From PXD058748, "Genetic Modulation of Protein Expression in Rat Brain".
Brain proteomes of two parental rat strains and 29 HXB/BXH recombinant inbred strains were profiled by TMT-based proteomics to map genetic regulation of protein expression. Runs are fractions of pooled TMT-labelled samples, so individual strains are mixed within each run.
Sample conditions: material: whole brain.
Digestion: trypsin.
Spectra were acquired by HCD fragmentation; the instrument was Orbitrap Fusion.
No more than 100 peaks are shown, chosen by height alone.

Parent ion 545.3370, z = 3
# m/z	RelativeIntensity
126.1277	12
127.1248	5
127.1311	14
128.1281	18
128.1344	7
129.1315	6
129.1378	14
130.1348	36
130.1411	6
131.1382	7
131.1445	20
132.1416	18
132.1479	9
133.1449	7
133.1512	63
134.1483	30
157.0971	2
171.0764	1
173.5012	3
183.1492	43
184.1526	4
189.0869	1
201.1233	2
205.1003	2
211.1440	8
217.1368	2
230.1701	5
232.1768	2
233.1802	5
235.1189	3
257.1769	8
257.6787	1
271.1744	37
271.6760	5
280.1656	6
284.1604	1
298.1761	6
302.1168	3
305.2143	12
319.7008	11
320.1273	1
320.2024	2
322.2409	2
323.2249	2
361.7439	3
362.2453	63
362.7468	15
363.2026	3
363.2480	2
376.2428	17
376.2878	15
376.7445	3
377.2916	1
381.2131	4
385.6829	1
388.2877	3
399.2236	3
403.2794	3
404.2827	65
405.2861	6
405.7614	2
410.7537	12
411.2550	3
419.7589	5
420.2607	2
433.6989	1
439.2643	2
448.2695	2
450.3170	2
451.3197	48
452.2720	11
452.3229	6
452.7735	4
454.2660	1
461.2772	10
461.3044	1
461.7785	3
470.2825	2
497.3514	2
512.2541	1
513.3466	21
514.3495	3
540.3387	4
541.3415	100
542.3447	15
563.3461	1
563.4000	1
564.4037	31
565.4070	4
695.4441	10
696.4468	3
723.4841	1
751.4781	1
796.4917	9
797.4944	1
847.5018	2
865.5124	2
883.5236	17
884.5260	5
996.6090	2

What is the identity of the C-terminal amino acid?
Lysine, K.

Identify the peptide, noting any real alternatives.
(+304.21)-VHPISTMIK(+304.21)
How sure: 0.99

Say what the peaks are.
451.3197 = y(1), 564.4037 = y(2), 695.4441 = y(3), 796.4917 = y(4), 883.5236 = y(5), 996.6090 = y(6), 404.2827 = b(1), 541.3415 = b(2), 271.1744 = b(2)++, 319.7008 = b(3)++, 751.4781 = b(4), 376.2428 = b(4)++, 419.7589 = b(5)++, 470.2825 = b(6)++, 865.5124 = y(5)-H2O, 410.7537 = b(5)-H2O++, 461.2772 = b(6)-H2O++, 376.2878 = a(1), 513.3466 = a(2), 723.4841 = a(4), 171.0764 = internal ST-H2O, 183.1492 = internal PI-CO, 189.0869 = internal ST, 201.1233 = internal IS, 211.1440 = internal PI, 235.1189 = internal HP, 280.1656 = internal PIS-H2O, 298.1761 = internal PIS, 302.1168 = internal STM-H2O, 320.1273 = internal STM, 399.2236 = internal PIST, 305.2143 = whole tag, 126.1277 = reporter, 127.1248 = reporter, 127.1311 = reporter, 128.1281 = reporter, 128.1344 = reporter, 129.1315 = reporter, 129.1378 = reporter, 130.1348 = reporter, 130.1411 = reporter, 131.1382 = reporter, 131.1445 = reporter, 132.1416 = reporter, 132.1479 = reporter, 133.1449 = reporter, 133.1512 = reporter, 134.1483 = reporter, 184.1526 = internal PI-CO isotope, 271.6760 = b(2)++ isotope, 320.2024 = b(3)++ isotope, 376.7445 = b(4)++ isotope, 377.2916 = a(1) isotope, 405.2861 = b(1) isotope, 411.2550 = b(5)-H2O++ isotope, 420.2607 = b(5)++ isotope, 452.3229 = y(1) isotope, 461.7785 = b(6)-H2O++ isotope, 514.3495 = a(2) isotope, 542.3447 = b(2) isotope, 565.4070 = y(2) isotope, 696.4468 = y(3) isotope, 797.4944 = y(4) isotope, 884.5260 = y(5) isotope

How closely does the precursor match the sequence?
A theoretical m/z of 545.3367 puts the error at +0.6 ppm.